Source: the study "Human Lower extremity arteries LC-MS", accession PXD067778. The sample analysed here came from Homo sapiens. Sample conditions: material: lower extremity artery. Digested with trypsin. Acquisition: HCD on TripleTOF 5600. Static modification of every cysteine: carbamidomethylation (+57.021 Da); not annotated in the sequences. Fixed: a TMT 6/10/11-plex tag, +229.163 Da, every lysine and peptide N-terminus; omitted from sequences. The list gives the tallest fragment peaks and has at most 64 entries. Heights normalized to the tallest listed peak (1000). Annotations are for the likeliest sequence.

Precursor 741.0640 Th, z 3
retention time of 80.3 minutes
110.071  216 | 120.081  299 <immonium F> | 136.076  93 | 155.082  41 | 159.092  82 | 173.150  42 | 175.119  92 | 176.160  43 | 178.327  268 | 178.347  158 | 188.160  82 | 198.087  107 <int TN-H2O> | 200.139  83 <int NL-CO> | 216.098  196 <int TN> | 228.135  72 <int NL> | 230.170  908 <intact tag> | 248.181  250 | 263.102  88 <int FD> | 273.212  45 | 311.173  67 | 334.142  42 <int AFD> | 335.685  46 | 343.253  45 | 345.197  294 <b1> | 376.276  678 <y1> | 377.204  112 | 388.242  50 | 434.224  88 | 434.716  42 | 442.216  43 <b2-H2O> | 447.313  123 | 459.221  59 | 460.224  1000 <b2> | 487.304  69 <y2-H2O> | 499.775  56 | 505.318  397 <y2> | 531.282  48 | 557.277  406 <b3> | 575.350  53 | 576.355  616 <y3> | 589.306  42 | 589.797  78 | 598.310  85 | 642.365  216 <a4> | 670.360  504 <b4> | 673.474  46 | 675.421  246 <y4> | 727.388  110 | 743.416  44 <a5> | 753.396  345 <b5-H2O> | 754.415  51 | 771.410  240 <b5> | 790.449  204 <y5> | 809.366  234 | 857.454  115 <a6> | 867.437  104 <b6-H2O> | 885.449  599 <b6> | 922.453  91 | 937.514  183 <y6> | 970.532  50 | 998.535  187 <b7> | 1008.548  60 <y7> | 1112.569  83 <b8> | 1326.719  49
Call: DDPLTNLNTAFDVAEK
Posterior probability: 0.99
Next best: none found
Formula: C92[13C]8H159N21[15N]2O33 | Calculated mass: 2220.1680 Da | Precursor error: +1.0 ppm | Bonds covered: 15 of 15 | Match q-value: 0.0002 | Protein: Alpha-actinin-1 (ACTN1, P12814) | Stretches of unproven order: none